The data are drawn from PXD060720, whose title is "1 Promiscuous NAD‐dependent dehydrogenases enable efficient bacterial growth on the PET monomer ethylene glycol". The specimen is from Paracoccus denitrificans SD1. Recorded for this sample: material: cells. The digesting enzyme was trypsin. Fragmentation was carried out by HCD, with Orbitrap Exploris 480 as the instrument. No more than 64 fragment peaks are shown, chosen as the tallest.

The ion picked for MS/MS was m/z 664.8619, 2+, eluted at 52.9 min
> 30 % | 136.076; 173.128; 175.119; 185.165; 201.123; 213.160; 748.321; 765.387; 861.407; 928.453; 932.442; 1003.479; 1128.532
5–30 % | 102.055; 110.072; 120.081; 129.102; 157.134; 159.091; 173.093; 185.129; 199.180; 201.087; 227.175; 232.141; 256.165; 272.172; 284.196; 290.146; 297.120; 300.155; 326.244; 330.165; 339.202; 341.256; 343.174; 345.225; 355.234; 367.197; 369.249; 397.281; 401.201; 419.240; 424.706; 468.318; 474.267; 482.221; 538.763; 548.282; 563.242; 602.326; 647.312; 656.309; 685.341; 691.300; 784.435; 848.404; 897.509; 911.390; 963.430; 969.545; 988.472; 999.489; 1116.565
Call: LVLAALGQSGEDR
Match probability: 0.99
Molecular formula: C56H97N17O20
Calculated mass: 1327.7096 Da
Precursor mass error: -0.2 ppm
Matched intensity: 38%
Cleavages seen: 9 of 12
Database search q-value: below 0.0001
Neutral mass: 1327.709 Da
Residues the ladder does not order: L1-V2, S9-E11
Explained peaks: 102.055 (imm. E), 175.119 (y(1)), 185.165 (a(2)), 213.160 (b(2)), 256.165 (int LAA), 284.196 (int VLA), 290.146 (y(2)), 326.244 (b(3)), 355.234 (int VLAA), 369.249 (int LAAL), 397.281 (b(4)), 468.318 (b(5)), 563.242 (y(5)), 691.300 (y(6)), 748.321 (y(7)), 861.407 (y(8)), 932.442 (y(9)), 1003.479 (y(10)), 1116.565 (y(11))